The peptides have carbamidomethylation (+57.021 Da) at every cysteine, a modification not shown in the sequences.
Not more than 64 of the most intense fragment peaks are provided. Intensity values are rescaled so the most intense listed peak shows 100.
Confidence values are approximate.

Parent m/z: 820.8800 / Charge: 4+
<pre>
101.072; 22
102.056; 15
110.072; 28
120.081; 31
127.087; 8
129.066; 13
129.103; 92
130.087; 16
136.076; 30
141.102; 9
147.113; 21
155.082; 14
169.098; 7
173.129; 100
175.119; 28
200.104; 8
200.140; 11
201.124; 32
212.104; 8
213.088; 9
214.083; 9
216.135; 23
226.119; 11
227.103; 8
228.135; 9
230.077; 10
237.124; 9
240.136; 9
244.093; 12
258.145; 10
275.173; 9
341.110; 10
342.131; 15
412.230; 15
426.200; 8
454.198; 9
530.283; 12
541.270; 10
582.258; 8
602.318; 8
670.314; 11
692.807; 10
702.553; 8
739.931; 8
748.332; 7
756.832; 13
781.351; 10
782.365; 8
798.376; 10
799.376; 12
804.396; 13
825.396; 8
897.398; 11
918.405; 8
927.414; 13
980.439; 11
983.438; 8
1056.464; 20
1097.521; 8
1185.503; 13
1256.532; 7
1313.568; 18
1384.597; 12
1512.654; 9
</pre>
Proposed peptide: SLSKEGPGPEDTVQDNLGAAGAEEEQEEHQK picked at isotope +1
Est. probability: 0.90
Calculated monoisotopic mass: 3278.4811 Da
Matched intensity: 72%
Bond coverage: 16 of 30
Protein match: Lymphocyte-specific protein 1 (LSP1, P33241)
Location: 139-169
Protein's organism: Homo sapiens
Measured neutral mass: 3279.491 Da (M+1 peak)
Ions assigned: a2+ = 173.129 | y1-H2O+ = 129.103 | b2+ = 201.124 | immonium H = 110.072 | int. SK = 216.135 | immonium Q = 101.072 | y1+ = 147.113 | y8+ = 1056.464 | y11+ = 1313.568 | y1-NH3+ = 130.087 | int. PED = 342.131 | y3+ = 412.230 | immonium E = 102.056 | int. GP = 155.082 | y9+ = 1185.503 | y7+ = 927.414 | int. GA = 129.066 | y14++ = 756.832 | y6+ isotope = 799.376 | y12+ = 1384.597 | int. QD = 244.093 | y5+ = 670.314 | int. VQ-CO = 200.140 | int. DN = 230.077 | y6+ = 798.376 | y4+ = 541.270 | y2-NH3+ = 258.145 | y6-NH3+ = 781.351 | y12++ = 692.807 | int. VQ = 228.135 | y14+ = 1512.654 | y2+ = 275.173 | b6+ = 602.318 | int. GP-CO = 127.087 | int. PE = 227.103 | int. GPG = 212.104 | int. GAA = 200.104 | b11+ = 1097.521 | y18-NH3++ = 983.438 | y14-NH3++ = 748.332 | y10+ = 1256.532

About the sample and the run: Taxonomy: Homo sapiens. The technique used to fragment the peptides was HCD.